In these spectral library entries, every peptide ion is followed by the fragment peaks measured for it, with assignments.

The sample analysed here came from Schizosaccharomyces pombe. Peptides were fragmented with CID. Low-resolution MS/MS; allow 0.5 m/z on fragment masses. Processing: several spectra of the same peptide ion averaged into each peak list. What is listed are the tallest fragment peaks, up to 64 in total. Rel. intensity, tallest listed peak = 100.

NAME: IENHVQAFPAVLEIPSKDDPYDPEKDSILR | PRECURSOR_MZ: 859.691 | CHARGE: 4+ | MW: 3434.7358
m/z	Relative (%)	assignment
479.5	39	y(8) 2+
480.8	5
488.4	7	y(4)
554.2	8	b(10) 2+
586.3	8	y(5)-NH3
589.4	5
603.2	7	y(5)
604.0	21	b(11) 2+
625.9	14
660.4	12	b(12) 2+
663.6	21	y(17) 3+ or b(18) 3+
667.0	100	y(11) 2+
668.2	14
693.3	4	a(6)
721.4	10	b(6)
724.6	19
725.3	10	b(13) 2+
727.2	5
731.3	7	y(6)
767.5	6
777.2	10	y(20) 3+
781.8	8	y(13) 2+ or b(14) 2+
792.2	9	b(7)
795.5	13
799.5	27
807.4	5
809.1	6
816.0	6
827.5	12
833.9	6
882.7	6
890.3	6
918.4	19
919.3	8
928.9	4
938.1	70	y(16) 2+
939.3	39
940.3	16
941.1	6
943.3	14
948.7	15	y(25) 3+
957.7	24
958.5	13
994.5	18	y(17) 2+
995.2	16	b(18) 2+
1027.2	4	y(27) 3+
1027.7	6
1052.4	46
1052.9	71	b(19) 2+
1053.9	10
1059.2	20	y(18) 2+ or y(28)-H2O 3+
1107.4	9	b(10)
1108.6	6	b(10) M+1
1115.7	25	y(19) 2+
1116.6	6
1165.4	10	y(20) 2+
1240.2	46	b(22) 2+
1241.2	20
1249.5	12	y(22) 2+
1332.6	12	y(11)
1448.1	7
1449.8	9
1561.6	13	b(14)
1562.4	11	b(14) M+1
$$$$
Reliability: 99%

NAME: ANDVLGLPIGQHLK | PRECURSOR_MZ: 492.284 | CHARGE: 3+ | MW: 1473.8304
m/z	Relative (%)	assignment
169.1	2
186.1	5	b(2)
187.1	1
283.1	2
284.2	3
301.1	7	b(3)
337.2	1
355.1	14
356.2	2
372.2	4	a(4)
382.2	2
383.1	12	b(4)-NH3
384.1	2	b(4)-NH3 M+1
396.9	23	y(7) 2+
397.9	1
400.2	6	b(4)
424.9	1
444.3	1
450.3	1
451.4	3
453.4	4	y(8) 2+
455.1	1
457.1	2
461.4	3
463.0	1
468.4	2
469.2	2
470.2	4
474.1	3
477.6	2
478.3	1
479.1	2
480.8	22
482.0	54	y(9) 2+
483.1	7
483.5	6
485.0	2
496.4	1
513.3	4	b(5)
538.6	100	y(10) 2+
539.0	15
569.4	1
570.3	1
572.6	1
574.8	1
582.6	5
583.5	2
588.1	26	y(11) 2+
588.5	8
594.3	1
636.4	2
637.1	1
645.6	85	y(12) 2+
646.6	2
647.4	1
665.4	2
666.4	1
683.3	1
684.9	2
685.4	3
702.6	9	y(13) 2+
707.4	2
792.4	8	y(7)
793.5	4	y(7) M+1
$$$$
Reliability: 99%

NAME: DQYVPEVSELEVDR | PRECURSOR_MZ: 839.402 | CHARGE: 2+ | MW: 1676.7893
m/z	Relative (%)	assignment
244.1	2	b(2)
389.2	2
407.2	13	b(3)
478.2	3	a(4)
489.2	3	b(4)-NH3
506.2	17	b(4)
518.3	2	y(4)
586.8	1
631.4	1	y(5)
718.0	1
760.4	1	y(6)
813.4	1	b(7)-H2O
814.4	1
821.4	2
829.0	2
946.5	1
1160.5	2	b(10)
1172.5	100	y(10)
1173.6	5	y(10) M+1
1271.6	6
1289.5	1	b(11)
1388.7	2	b(12)
1434.6	3	y(12)
$$$$
Reliability: 99%

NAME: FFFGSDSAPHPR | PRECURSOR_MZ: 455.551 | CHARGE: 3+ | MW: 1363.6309
m/z	Relative (%)	assignment
233.3	1
235.2	2
267.1	15	a(2)
268.2	2
272.2	1
295.2	10	b(2)
296.2	2
332.9	3	y(6) 2+
338.7	2
357.8	1
384.0	2
397.1	1
406.9	1
409.1	1
410.0	1
424.7	1
427.3	1
428.5	1
432.6	1
433.7	3	y(8) 2+
434.6	2
437.3	5
440.5	3
442.2	2
443.3	4
446.0	6
449.1	4
462.6	1
506.4	5	y(4)
507.4	2	y(4) M+1
527.1	5
535.9	100	y(10) 2+
537.0	2
544.8	1
550.7	1
551.7	1
553.4	1
559.1	1
569.6	1
597.3	3
599.2	1
609.2	4	y(11) 2+
610.0	2
624.6	1
664.4	2
676.5	3
799.3	1
$$$$
Reliability: 99%

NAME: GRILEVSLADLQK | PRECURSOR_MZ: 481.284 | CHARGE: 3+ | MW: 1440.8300
m/z	Relative (%)	assignment
320.8	9
334.9	16	b(6) 2+
344.4	12	y(6) 2+
364.3	8
367.3	5
368.4	6
369.3	7
378.4	19	b(7) 2+
379.1	7
388.0	29	y(7) 2+
409.6	6
412.0	16
412.4	5
413.9	5
420.8	12
421.5	6
425.9	30	b(8)-H2O 2+
428.0	5
434.9	37	b(8) 2+
435.4	11
437.3	15	y(8) 2+
453.3	6
456.5	8
503.3	27	y(4)
504.3	7	y(4) M+1
514.5	5
515.4	7
527.5	7
534.5	6
536.5	12
537.5	5
541.0	6
542.6	8
552.4	6	b(5)-NH3
556.5	6
557.4	10
559.5	8
569.4	18	b(5)
570.3	7	b(5) M+1
574.3	100	y(5)
575.4	26	y(5) M+1
580.1	7
582.3	8
583.0	5
584.6	9	b(11) 2+
587.7	6
596.9	8
599.2	7
606.4	8
607.7	7
648.6	15	b(12) 2+
664.2	8
668.5	31	b(6)
669.5	8	b(6) M+1
687.5	22	y(6)
688.5	8	y(6) M+1
735.4	6
737.5	8	b(7)-H2O
751.6	22
752.7	9
755.5	17	b(7)
756.6	8	b(7) M+1
774.5	21	y(7)
775.6	7	y(7) M+1
$$$$
Reliability: 99%